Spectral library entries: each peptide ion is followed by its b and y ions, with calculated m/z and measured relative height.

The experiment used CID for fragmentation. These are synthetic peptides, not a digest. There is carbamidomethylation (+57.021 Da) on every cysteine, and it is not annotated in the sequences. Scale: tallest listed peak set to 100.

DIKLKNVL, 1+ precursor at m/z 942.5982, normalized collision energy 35
picco 345.21: 1 = y3
picco 357.21: 3 = b3
picco 470.30: 25 = b4
picco 473.31: 11 = y4
picco 586.39: 13 = y5
picco 598.39: 17 = b5
picco 712.44: 10 = b6
picco 714.49: 16 = y6
picco 811.50: 100 = b7
picco 827.57: 23 = y7

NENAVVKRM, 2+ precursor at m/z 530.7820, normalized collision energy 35
picco 150.06: 1 = y1
picco 244.09: 38 = b2
picco 267.17: 3 = y4 2+
picco 306.16: 36 = y2
picco 316.70: 3 = y5 2+
picco 352.22: 8 = y6 2+
picco 358.14: 17 = b3
picco 378.21: 5 = b7 2+
picco 409.24: 100 = y7 2+
picco 429.17: 62 = b4
picco 434.25: 52 = y3
picco 456.26: 76 = b8 2+
picco 473.76: 89 = y8 2+
picco 533.32: 5 = y4
picco 627.31: 12 = b6
picco 632.39: 84 = y5
picco 703.43: 51 = y6
picco 755.40: 2 = b7
picco 817.47: 71 = y7
picco 911.51: 8 = b8
picco 946.51: 2 = y8

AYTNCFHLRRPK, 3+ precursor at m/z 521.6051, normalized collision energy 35
picco 147.11: 1 = y1
picco 235.11: 6 = b2
picco 244.17: 1 = y2
picco 278.69: 1 = y4 2+
picco 335.23: 1 = y5 2+
picco 336.16: 2 = b3
picco 400.27: 1 = y3
picco 403.76: 2 = y6 2+
picco 447.68: 1 = b7 2+
picco 450.20: 1 = b4
picco 477.29: 3 = y7 2+
picco 504.22: 2 = b8 2+
picco 556.37: 1 = y4
picco 557.31: 4 = y8 2+
picco 582.27: 1 = b9 2+
picco 610.23: 1 = b5
picco 614.33: 18 = y9 2+
picco 660.32: 1 = b10 2+
picco 664.85: 100 = y10 2+
picco 708.85: 4 = b11 2+
picco 746.39: 4 = y11 2+
picco 757.30: 1 = b6
picco 806.51: 1 = y6
picco 894.36: 1 = b7
picco 1007.44: 1 = b8
picco 1113.61: 1 = y8

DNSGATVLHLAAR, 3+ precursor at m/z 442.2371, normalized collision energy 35
picco 159.10: 1 = y3 2+
picco 175.12: 3 = y1
picco 215.64: 1 = y4 2+
picco 230.08: 23 = b2
picco 246.16: 2 = y2
picco 284.17: 13 = y5 2+
picco 317.11: 20 = b3
picco 317.19: 20 = y3
picco 340.71: 33 = y6 2+
picco 374.13: 2 = b4
picco 390.25: 23 = y7 2+
picco 440.77: 3 = y8 2+
picco 448.22: 1 = b9 2+
picco 476.29: 36 = y9 2+
picco 504.76: 69 = b10 2+
picco 504.80: 69 = y10 2+
picco 540.28: 2 = b11 2+
picco 546.22: 1 = b6
picco 548.32: 100 = y11 2+
picco 567.34: 10 = y5
picco 575.80: 1 = b12 2+
picco 605.34: 7 = y12 2+
picco 645.28: 3 = b7
picco 680.42: 10 = y6
picco 758.37: 1 = b8
picco 779.49: 1 = y7
picco 880.54: 1 = y8
picco 895.43: 1 = b9
picco 951.57: 1 = y9

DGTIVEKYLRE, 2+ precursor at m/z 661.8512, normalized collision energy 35
picco 274.10: 9 = b3
picco 304.16: 7 = y2
picco 372.20: 1 = b7 2+
picco 387.19: 7 = b4
picco 417.25: 14 = y3
picco 419.23: 1 = y6 2+
picco 468.76: 14 = y7 2+
picco 486.26: 7 = b5
picco 510.27: 1 = b9 2+
picco 525.30: 20 = y8 2+
picco 575.83: 14 = y9 2+
picco 580.31: 50 = y4
picco 588.32: 56 = b10 2+
picco 604.34: 100 = y10 2+
picco 615.30: 7 = b6
picco 708.40: 46 = y5
picco 743.39: 3 = b7
picco 837.45: 80 = y6
picco 906.46: 7 = b8
picco 936.51: 80 = y7
picco 1019.54: 5 = b9
picco 1049.60: 6 = y8
picco 1150.65: 1 = y9
picco 1175.64: 1 = b10

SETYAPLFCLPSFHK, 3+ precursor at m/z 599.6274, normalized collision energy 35
picco 217.08: 6 = b2
picco 284.17: 1 = y2
picco 308.17: 1 = y5 2+
picco 318.13: 4 = b3
picco 364.71: 1 = y6 2+
picco 431.24: 1 = y3
picco 444.72: 1 = y7 2+
picco 481.19: 1 = b4
picco 518.26: 2 = y8 2+
picco 518.27: 2 = y4
picco 552.23: 3 = b5
picco 615.32: 8 = y5
picco 623.33: 24 = y10 2+
picco 658.84: 23 = y11 2+
picco 728.41: 2 = y6
picco 740.38: 34 = y12 2+
picco 762.37: 1 = b7
picco 790.90: 100 = y13 2+
picco 825.88: 1 = b14 2+
picco 855.42: 1 = y14 2+
picco 888.44: 2 = y7
picco 909.44: 1 = b8
picco 1035.51: 1 = y8
picco 1069.47: 1 = b9
picco 1148.59: 1 = y9
picco 1182.55: 1 = b10
picco 1245.64: 1 = y10
picco 1316.68: 1 = y11
picco 1366.63: 1 = b12

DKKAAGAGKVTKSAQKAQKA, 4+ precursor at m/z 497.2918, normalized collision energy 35
picco 191.11: 1 = b6 3+
picco 209.13: 11 = y4 2+
picco 214.79: 1 = b7 3+
picco 218.15: 4 = y2
picco 222.13: 1 = b4 2+
picco 225.14: 1 = y6 3+
picco 233.80: 1 = b8 3+
picco 244.13: 12 = b2
picco 248.82: 1 = y7 3+
picco 257.65: 3 = b5 2+
picco 273.17: 1 = y5 2+
picco 276.50: 1 = b9 3+
picco 286.16: 1 = b6 2+
picco 309.52: 1 = b10 3+
picco 320.53: 1 = y9 3+
picco 321.68: 1 = b7 2+
picco 337.20: 5 = y6 2+
picco 343.20: 1 = b11 3+
picco 346.21: 1 = y3
picco 350.19: 3 = b8 2+
picco 354.21: 5 = y10 3+
picco 372.22: 6 = b3
picco 372.72: 6 = y7 2+
picco 385.90: 10 = b12 3+
picco 387.23: 9 = y11 3+
picco 414.24: 11 = b9 2+
picco 414.91: 10 = b13 3+
picco 416.24: 10 = y8 2+
picco 417.25: 13 = y4
picco 429.93: 6 = y12 3+
picco 438.59: 12 = b14 3+
picco 443.26: 13 = b4
picco 448.94: 28 = y13 3+
picco 480.29: 82 = y9 2+
picco 481.28: 36 = b15 3+
picco 491.62: 10 = y15 3+
picco 514.30: 8 = b5
picco 515.30: 26 = y16 3+
picco 523.97: 11 = b16 3+
picco 530.81: 22 = y10 2+
picco 538.98: 100 = y17 3+
picco 545.34: 17 = y5
picco 547.65: 7 = b17 3+
picco 580.34: 52 = y11 2+
picco 581.68: 7 = y18 3+
picco 590.34: 15 = b18 3+
picco 621.86: 12 = b13 2+
picco 624.38: 9 = y19 3+
picco 633.04: 12 = b19 3+
picco 642.36: 7 = b7
picco 644.39: 10 = y12 2+
picco 657.38: 4 = b14 2+
picco 672.90: 12 = y13 2+
picco 673.40: 12 = y6
picco 699.38: 8 = b8
picco 708.42: 3 = y14 2+
picco 721.41: 4 = b15 2+
picco 736.93: 5 = y15 2+
picco 744.44: 5 = y7
picco 772.45: 13 = y16 2+
picco 785.46: 1 = b16 2+
picco 807.97: 13 = y17 2+
picco 820.98: 1 = b17 2+
picco 827.47: 4 = b9
picco 831.47: 6 = y8
picco 872.02: 2 = y18 2+
picco 926.54: 1 = b10
picco 959.56: 1 = y9

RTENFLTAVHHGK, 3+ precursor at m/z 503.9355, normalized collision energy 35
picco 147.11: 1 = y1
picco 171.10: 1 = y3 2+
picco 204.13: 5 = y2
picco 239.63: 3 = y4 2+
picco 251.12: 1 = b4 2+
picco 258.16: 2 = b2
picco 289.16: 5 = y5 2+
picco 324.66: 13 = b5 2+
picco 324.68: 13 = y6 2+
picco 341.19: 13 = y3
picco 375.21: 18 = y7 2+
picco 381.20: 7 = b6 2+
picco 387.20: 5 = b3
picco 431.72: 28 = b7 2+
picco 431.75: 28 = y8 2+
picco 467.24: 3 = b8 2+
picco 478.25: 22 = y4
picco 501.24: 1 = b4
picco 516.78: 1 = b9 2+
picco 562.30: 2 = y10 2+
picco 577.32: 23 = y5
picco 585.31: 15 = b10 2+
picco 626.83: 1 = y11 2+
picco 648.31: 100 = b5
picco 648.36: 100 = y6
picco 653.84: 16 = b11 2+
picco 677.35: 1 = y12 2+
picco 682.35: 15 = b12 2+
picco 749.41: 65 = y7
picco 761.39: 24 = b6
picco 862.44: 10 = b7
picco 862.49: 10 = y8
picco 933.48: 8 = b8
picco 1009.56: 1 = y9
picco 1032.55: 6 = b9
picco 1169.61: 2 = b10

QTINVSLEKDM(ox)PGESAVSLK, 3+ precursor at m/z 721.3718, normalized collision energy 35
picco 230.11: 1 = b2
picco 259.17: 1 = y5 2+
picco 260.20: 1 = y2
picco 343.20: 1 = b3
picco 347.23: 3 = y3
picco 367.21: 1 = y7 2+
picco 444.25: 14 = y9 2+
picco 446.30: 2 = y4
picco 457.24: 1 = b4
picco 517.33: 6 = y5
picco 517.76: 6 = y10 2+
picco 556.31: 9 = b5
picco 564.80: 1 = b10 2+
picco 575.28: 2 = y11 2+
picco 604.37: 7 = y6
picco 638.32: 3 = b11 2+
picco 639.32: 10 = y12 2+
picco 643.34: 1 = b6
picco 686.84: 2 = b12 2+
picco 703.85: 24 = y13 2+
picco 715.35: 62 = b13 2+
picco 733.41: 2 = y7
picco 756.43: 1 = b7
picco 760.39: 16 = y14 2+
picco 779.87: 1 = b14 2+
picco 790.43: 3 = y8
picco 803.90: 100 = y15 2+
picco 823.39: 1 = b15 2+
picco 853.44: 15 = y16 2+
picco 885.47: 2 = b8
picco 887.48: 29 = y9
picco 908.44: 1 = b17 2+
picco 910.46: 19 = y17 2+
picco 951.96: 1 = b18 2+
picco 1008.50: 3 = b19 2+
picco 1013.56: 1 = b9
picco 1017.52: 3 = y19 2+
picco 1034.52: 7 = y10
picco 1128.59: 1 = b10
picco 1149.55: 2 = y11
picco 1275.62: 1 = b11
picco 1277.64: 1 = y12
picco 1406.68: 1 = y13